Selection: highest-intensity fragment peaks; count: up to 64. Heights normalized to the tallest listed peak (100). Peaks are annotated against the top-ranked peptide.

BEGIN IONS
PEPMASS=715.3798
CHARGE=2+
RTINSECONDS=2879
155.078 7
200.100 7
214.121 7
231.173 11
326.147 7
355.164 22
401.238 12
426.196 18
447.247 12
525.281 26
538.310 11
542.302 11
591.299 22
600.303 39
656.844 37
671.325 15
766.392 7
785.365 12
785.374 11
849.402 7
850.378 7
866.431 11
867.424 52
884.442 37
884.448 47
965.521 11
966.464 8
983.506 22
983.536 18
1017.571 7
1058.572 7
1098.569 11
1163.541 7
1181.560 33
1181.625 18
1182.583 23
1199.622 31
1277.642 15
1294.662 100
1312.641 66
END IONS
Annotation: 231.173 y2 +IV | 447.247 y4 +DT | 1058.572 y10 | 200.100 b2 +QA | 542.302 b6 | 671.325 b7 +E | 785.374 b8 +N | 884.448 b9 +V | 983.506 b10 +V | 355.164 b4-NH3 | 426.196 b5-NH3 | 866.431 b9-H2O | 867.424 b9-NH3 | 965.521 b10-H2O | 1181.560 b12-H2O | 1182.583 b12-NH3 | 1294.662 b13-H2O
Top candidate: QATAAVENVVDTIV (firm, 99%)
Molecular formula: C61H104N16O23; Calculated mass: 1428.7460 Da; Error: -0.7 ppm; Intensity explained: 50%; Bond coverage: 8 of 13; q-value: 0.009

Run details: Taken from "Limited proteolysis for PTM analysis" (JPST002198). Digest: trypsin. Spectra were acquired on TripleTOF 5600.